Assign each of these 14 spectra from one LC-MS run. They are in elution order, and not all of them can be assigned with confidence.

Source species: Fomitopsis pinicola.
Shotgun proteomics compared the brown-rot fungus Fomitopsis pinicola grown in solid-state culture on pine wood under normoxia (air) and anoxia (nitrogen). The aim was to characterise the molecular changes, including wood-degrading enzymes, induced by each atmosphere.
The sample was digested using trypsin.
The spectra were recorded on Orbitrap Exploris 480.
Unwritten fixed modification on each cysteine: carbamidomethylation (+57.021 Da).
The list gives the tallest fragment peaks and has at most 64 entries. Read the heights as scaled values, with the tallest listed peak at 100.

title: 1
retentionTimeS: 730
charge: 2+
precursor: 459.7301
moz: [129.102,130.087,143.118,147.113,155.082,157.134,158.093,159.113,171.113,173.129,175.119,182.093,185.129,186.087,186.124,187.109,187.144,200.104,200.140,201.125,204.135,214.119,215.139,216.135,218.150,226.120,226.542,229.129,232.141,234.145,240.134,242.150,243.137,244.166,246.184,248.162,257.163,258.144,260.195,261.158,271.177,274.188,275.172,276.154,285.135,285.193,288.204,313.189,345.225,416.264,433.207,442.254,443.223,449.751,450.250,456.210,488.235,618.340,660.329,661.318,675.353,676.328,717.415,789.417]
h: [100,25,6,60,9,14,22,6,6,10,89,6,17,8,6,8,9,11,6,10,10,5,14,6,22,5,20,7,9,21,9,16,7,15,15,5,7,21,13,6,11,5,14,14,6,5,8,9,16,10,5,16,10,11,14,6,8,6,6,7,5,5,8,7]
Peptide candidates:
1) VSAATPEDK isolated at M+1 | 0.60
2) KNPTDESK | 0.05
The fragments do not clearly separate these candidates.
Neutral mass: 917.446 Da (M+1 peak)
Fragment matches (top candidate): y1-18 129.102, y1 147.113, y1-17 130.087, b3 258.144, b3-18 240.134, y4 488.235, b2 187.109, a2 159.113, y6 660.329

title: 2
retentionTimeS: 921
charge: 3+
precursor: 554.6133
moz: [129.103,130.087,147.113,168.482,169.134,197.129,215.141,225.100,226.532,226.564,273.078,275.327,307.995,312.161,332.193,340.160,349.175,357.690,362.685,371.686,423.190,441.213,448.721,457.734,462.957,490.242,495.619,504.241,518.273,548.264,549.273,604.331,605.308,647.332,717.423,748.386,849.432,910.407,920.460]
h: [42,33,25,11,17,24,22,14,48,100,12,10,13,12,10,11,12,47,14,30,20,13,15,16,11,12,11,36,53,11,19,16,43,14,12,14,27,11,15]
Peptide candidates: no peptide assigned
Neutral mass: 1660.818 Da

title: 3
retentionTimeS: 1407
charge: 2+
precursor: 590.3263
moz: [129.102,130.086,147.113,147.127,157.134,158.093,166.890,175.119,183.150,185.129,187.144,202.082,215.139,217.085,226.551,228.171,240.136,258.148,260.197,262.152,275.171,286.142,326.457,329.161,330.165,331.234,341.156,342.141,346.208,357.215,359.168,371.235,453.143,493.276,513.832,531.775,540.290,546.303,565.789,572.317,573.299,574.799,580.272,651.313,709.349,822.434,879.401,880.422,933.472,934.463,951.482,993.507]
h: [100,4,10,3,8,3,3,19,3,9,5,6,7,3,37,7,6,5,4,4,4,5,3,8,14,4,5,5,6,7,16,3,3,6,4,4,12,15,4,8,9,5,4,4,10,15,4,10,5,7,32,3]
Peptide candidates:
1) VKELSEFAQK isolated at M+1 | 0.99
Neutral mass: 1178.638 Da (M+1 peak); Order not shown by the fragments: S5-E6
Fragment matches: y1-18 129.102, y8 951.482, y7 822.434, int(ELS) 330.165, y9^2 540.290, y6 709.349, y1 147.113, b2 228.171, b3 357.215, y4 493.276, y3 346.208, y8-18 933.472, y2-17 258.148, y9-17^2 531.775, y1-17 130.086, y2 275.171

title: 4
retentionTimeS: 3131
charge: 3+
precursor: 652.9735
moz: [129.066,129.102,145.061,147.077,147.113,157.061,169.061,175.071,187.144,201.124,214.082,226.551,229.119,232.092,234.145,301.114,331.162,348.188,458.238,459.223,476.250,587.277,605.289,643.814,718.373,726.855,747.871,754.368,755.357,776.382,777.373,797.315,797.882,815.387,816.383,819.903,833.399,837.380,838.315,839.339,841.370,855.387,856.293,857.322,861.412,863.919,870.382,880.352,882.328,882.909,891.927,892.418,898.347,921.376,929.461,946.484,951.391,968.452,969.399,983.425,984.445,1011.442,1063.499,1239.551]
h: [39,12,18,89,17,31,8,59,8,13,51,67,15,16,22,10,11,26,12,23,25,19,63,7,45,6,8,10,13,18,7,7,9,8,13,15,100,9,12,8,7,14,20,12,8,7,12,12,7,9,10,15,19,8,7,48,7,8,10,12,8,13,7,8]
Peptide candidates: unknown
Neutral mass: 1955.899 Da

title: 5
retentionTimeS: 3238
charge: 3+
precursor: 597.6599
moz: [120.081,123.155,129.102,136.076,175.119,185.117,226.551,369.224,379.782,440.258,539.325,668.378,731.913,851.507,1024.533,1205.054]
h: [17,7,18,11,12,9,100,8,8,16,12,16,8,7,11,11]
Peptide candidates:
1) AAGEPLKLEDVEVAPPR | 0.90
Precursor mass error: +0.3 ppm; Neutral mass: 1789.958 Da; Order not shown by the fragments: A1-E4, P5-D10
Fragment matches: y4 440.258, y6 668.378, y1 175.119, y5 539.325, b10 1024.533, y3^2 185.117, y13^2 731.913, y3 369.224

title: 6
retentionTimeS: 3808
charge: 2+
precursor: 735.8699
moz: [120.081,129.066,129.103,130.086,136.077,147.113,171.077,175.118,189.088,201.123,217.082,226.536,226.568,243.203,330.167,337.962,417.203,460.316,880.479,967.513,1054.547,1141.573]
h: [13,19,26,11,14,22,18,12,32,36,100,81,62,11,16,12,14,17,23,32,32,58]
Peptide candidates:
1) TDISSSTTW(diox)TLVK | 0.85
Precursor mass error: +0.2 ppm; Neutral mass: 1469.725 Da; Order not shown by the fragments: T1-D2, T7-W9, T10-V12
Fragment matches: b2 217.082, y10 1141.573, int(IS) 201.123, y8 967.513, y9 1054.547, a2 189.088, y1-18 129.103, y7 880.479, y1 147.113, y4 460.316, b3 330.167, b4 417.203, y1-17 130.086

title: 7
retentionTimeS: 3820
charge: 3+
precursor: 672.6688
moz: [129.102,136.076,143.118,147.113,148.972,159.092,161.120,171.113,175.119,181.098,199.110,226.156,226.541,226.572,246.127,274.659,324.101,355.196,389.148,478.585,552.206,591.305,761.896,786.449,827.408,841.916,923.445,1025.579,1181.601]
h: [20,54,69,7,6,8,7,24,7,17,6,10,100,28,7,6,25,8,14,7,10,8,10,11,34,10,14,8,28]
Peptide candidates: no reliable match
Neutral mass: 2014.985 Da

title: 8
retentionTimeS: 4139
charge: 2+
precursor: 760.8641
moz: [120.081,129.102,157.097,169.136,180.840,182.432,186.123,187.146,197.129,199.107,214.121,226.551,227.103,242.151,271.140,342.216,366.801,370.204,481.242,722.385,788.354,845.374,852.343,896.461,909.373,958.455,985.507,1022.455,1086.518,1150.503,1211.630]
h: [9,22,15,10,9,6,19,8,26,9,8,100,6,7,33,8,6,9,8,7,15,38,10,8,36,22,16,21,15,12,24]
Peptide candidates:
1) GVNVQLGPMMNM(ox)GR isolated at M+1 | 0.40
2) GVNVQLGPMM(ox)NMGR isolated at M+1 | 0.30
3) GVNVQLGPM(ox)MNMGR isolated at M+1 | 0.25
The peaks do not settle the modification site.
Neutral mass: 1519.714 Da (M+1 peak)
Fragment matches (top candidate): y8-64 845.374, y8 909.373, b3 271.140, y9-64 958.455, a2 129.102, y9 1022.455, y10-64 1086.518, b2 157.097, y7-64 788.354, y10 1150.503, y7 852.343, b4 370.204, b5-17 481.242, b9 896.461

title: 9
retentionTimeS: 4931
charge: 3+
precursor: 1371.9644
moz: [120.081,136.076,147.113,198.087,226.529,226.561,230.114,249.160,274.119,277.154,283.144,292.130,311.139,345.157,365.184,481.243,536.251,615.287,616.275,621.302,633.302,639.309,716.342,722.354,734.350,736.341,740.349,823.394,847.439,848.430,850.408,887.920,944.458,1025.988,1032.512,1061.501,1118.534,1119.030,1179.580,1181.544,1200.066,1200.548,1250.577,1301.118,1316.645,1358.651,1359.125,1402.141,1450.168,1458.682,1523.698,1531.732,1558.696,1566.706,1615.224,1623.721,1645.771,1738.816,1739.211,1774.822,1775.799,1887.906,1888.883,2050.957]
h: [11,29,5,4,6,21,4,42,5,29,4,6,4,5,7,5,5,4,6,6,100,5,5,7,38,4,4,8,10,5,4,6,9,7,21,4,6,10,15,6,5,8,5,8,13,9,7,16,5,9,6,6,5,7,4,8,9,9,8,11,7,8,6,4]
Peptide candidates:
1) LYFGSATDNPELTDTTYTSYLNNSQHFGQLTPGNSMK isolated at M+1 | 0.65
2) LYFGSATDNPELTDTTYTSYLN(deam)NSQHFGQLTPGNSMK | 0.15
3) LYFGSATDN(deam)PELTDTTYTSYLNNSQHFGQLTPGNSMK | 0.10
Deamidation and a 13C precursor both add about 1 Da.
Neutral mass: 4112.871 Da (M+1 peak)
Fragment matches (top candidate): y6 633.302, a2 249.160, y7 734.350, imm. Y 136.076, b2 277.154, y10 1032.512, y11 1179.580, y12 1316.645, imm. F 120.081, y8 847.439, y15 1645.771, y15^2 823.394, b7-18 722.354, y3 365.184, b6-18 621.302, y14 1531.732, y6-17 616.275, int(FGS) 292.130, b4 481.243, y5 536.251, b6 639.309, y7-18 716.342, y1 147.113, int(FGS-18) 274.119, int(YF-28) 283.144, b7 740.349, y6-18 615.287, int(YF) 311.139

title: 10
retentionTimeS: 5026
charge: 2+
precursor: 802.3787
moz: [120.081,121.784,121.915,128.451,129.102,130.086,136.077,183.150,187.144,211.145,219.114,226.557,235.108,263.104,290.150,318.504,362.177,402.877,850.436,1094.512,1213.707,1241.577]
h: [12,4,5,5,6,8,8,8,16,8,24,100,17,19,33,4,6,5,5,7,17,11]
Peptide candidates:
1) DFVFDEYQIAEAR isolated at M+1 | 0.85
Neutral mass: 1602.743 Da (M+1 peak); Order not shown by the fragments: D1-F2, D5-E6, Y7-R13
Fragment matches: b2 263.104, a2 235.108, imm. F 120.081, y10 1241.577, imm. Y 136.077, y9 1094.512, b3 362.177, y7 850.436

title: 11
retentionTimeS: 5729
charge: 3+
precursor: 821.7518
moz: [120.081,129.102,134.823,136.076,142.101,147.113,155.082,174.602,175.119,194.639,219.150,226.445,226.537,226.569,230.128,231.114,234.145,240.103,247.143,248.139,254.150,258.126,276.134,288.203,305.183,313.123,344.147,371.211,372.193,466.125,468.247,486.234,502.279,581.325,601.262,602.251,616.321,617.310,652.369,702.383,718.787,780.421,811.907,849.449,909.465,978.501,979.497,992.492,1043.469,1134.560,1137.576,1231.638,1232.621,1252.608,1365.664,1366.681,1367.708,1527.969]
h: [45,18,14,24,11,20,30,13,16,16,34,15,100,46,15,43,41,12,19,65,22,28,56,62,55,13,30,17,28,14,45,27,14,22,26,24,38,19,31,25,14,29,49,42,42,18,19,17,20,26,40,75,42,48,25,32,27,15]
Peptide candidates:
1) FVAESTLENVAAPGVEFGELDLR | 0.90
Precursor mass error: +0.3 ppm; Neutral mass: 2462.234 Da; Order not shown by the fragments: F1-V2, A3-A12, G14-V15, G18-D21
Fragment matches: y11 1231.638, y2 288.203, imm. F 120.081, y7 849.449, b12 1232.621, y11^2 616.321, a2 219.150, y10 1134.560, y6 702.383, int(PGV) 254.150, b2 247.143, y8 iso1 979.497, y8 978.501, y1 175.119

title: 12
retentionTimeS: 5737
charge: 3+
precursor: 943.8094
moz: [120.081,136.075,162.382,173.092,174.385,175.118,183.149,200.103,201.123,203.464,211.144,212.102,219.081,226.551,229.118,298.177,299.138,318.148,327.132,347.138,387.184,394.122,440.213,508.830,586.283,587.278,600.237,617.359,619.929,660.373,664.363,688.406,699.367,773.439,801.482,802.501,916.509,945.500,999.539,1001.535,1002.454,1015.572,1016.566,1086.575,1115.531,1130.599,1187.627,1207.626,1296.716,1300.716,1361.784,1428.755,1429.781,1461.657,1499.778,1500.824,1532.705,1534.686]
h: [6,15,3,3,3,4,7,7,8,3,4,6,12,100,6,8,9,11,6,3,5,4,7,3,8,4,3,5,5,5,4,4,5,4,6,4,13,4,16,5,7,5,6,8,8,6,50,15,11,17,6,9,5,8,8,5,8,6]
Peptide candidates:
1) DYDLSSLHAIMSGAAPLSPELTNQVAK isolated at M+1 | 0.90
Neutral mass: 2828.406 Da (M+1 peak); Order not shown by the fragments: D1-D3, L4-A9, M11-A14, P16-L17, P19-E20, T22-K27
Fragment matches: y9 999.539, imm. Y 136.075, y12 1296.716, y2-17 201.123, b14 1461.657, b10 1115.531, y10 1086.575, b15 1532.705, b9 1002.454, y6 660.373, y7 773.439, b3 394.122

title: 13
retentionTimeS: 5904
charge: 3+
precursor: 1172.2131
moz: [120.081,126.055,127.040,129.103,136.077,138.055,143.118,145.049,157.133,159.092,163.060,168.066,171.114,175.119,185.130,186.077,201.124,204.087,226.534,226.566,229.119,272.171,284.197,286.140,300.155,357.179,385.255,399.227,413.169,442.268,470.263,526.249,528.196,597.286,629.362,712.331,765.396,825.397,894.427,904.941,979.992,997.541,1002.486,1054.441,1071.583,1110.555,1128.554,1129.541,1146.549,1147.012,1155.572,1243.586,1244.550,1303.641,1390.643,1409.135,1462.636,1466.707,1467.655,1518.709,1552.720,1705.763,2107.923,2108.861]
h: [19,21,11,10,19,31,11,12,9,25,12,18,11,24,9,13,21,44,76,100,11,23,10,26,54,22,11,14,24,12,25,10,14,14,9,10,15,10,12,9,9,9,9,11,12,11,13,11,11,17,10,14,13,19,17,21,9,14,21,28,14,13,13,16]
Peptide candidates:
1) IAN(deam)LGIDPDAEIAINCEWGAFDSFEHENLPR | 0.90
Precursor mass error: +0.8 ppm; Neutral mass: 3513.617 Da; Order not shown by the fragments: I1-A2, L4-G5, I6-D7, P8-I14, N15-W18, G19-A20, S23-F24, H26-N28
Fragment matches: b3 300.155, y13 1518.709, int(N(deam)LG) 286.140, imm. W 159.092, b5 470.263, int(PDAE) 413.169, y1 175.119, y2 272.171, int(ENL) 357.179, y24^2 1409.135, imm. F 120.081, y11 1390.643, y6 765.396, int(PDAEIA) 597.286, y10 1243.586, int(N(deam)LGI) 399.227, y9 1128.554, y17 2107.923, y7 894.427, a5 442.268, y3 385.255, y9-18 1110.555, y17^2 1054.441, int(LGI) 284.197, int(PDAEI) 526.249, b2 185.130, a2 157.133

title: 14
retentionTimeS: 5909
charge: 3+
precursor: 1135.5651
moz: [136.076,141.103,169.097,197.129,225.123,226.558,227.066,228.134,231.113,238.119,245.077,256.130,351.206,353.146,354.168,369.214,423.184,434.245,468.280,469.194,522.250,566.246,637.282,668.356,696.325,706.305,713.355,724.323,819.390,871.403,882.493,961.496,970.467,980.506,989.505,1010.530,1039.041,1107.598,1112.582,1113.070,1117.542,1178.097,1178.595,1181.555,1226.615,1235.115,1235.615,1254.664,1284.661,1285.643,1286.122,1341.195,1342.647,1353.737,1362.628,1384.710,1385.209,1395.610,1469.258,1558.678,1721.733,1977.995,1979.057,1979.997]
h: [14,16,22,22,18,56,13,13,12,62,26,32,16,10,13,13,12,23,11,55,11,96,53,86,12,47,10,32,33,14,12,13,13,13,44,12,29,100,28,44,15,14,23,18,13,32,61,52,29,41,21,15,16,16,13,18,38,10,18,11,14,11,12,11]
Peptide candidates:
1) WQPRESYGLPLHLSALEAMNM(ox)ALTSGSVDTI isolated at M+1 | 0.25
2) WQPRESYGLPLHLSALEAM(ox)NMALTSGSVDTI isolated at M+1 | 0.15
The peaks do not settle the modification site.
Neutral mass: 3403.673 Da (M+1 peak)
Fragment matches (top candidate): b17^2 989.505, b9 1117.542, imm. Y 136.076, b17-18^2 980.506, b17 1977.995